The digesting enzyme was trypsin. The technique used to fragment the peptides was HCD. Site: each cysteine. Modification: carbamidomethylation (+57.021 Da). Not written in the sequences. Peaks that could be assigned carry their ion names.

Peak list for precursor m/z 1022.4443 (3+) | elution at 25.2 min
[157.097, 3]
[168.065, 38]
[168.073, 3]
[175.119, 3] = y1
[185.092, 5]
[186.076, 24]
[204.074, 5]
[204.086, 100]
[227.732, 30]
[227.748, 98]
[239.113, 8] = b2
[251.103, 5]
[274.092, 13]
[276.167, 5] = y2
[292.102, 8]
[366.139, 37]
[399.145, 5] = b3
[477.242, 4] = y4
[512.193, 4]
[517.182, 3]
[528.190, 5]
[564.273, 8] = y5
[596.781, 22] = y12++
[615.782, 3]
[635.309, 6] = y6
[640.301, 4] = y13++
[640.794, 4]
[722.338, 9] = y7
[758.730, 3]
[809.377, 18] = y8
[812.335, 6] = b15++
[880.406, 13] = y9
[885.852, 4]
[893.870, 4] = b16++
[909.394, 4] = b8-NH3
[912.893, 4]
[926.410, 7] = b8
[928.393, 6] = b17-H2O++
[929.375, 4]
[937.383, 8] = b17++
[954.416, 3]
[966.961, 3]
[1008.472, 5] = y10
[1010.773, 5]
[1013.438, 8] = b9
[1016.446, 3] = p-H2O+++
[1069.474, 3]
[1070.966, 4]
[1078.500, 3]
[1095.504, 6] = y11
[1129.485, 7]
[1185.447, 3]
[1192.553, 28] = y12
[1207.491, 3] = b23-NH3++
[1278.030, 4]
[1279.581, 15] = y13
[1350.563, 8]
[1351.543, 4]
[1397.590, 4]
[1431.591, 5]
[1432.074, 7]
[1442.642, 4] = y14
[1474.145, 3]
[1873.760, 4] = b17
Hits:
#1 THCLNNSVSSGTYSDYSPSQASSASSNTR (confidence 0.99)
Chemical formula: C122H189N39O52S
Precursor mass error: +1.5 ppm
Backbone bonds with an ion: 17 of 28
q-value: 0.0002